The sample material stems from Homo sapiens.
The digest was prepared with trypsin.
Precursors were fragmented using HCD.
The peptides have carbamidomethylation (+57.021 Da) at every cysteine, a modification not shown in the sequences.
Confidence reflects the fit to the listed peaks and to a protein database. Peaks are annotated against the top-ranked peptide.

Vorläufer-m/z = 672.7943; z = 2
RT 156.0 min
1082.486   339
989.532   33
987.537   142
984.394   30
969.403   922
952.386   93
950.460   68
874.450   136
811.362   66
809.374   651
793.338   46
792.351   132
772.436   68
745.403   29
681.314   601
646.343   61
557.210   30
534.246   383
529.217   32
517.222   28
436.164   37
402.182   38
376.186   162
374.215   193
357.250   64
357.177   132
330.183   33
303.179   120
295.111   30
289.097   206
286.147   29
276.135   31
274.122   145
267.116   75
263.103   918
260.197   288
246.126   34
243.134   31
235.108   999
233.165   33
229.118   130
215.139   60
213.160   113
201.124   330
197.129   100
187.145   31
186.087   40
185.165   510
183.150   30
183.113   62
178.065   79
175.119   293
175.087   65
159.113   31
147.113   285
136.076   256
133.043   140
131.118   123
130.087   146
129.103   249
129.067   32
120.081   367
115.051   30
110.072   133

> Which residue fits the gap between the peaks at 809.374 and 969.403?
Taking the difference yields 160.029, in agreement with cysteine (C) with carbamidomethylation, residue mass 160.031.

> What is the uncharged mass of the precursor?
From (m/z − 1.00728) × 2 we get 1343.574 Da.

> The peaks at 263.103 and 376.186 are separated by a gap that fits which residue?
The gap comes to 113.083. The residue that fits is leucine or isoleucine (L/I), residue mass 113.084.

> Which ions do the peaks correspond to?
immonium F (120.081) | immonium C(cam) (133.043) | y(1) (175.119) | a(2) (235.108) | int LC-CO (246.126) | b(2) (263.103) | int LC (274.122) | int QF (276.135) | int CQ (289.097) | y(2) (303.179) | y(3) (374.215) | b(3) (376.186) | int LCQ (402.182) | int CQF (436.164) | y(4)-NH3 (517.222) | y(4) (534.246) | y(5) (681.314) | y(6)-NH3 (792.351) | b(6)-H2O (793.338) | y(6) (809.374) | y(7)-NH3 (952.386) | y(7) (969.403) | y(8) (1082.486)

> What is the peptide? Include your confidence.
DFLCQFCAQR
Certainty: very high
Probable second peptide in the scan: DLQIEVQEELK [z=2] - y(1) (147.113) | b(2) (229.118) | y(2) (260.197) | b(3) (357.177) | y(5) (646.343) | y(7) (874.450) | y(8) (987.537)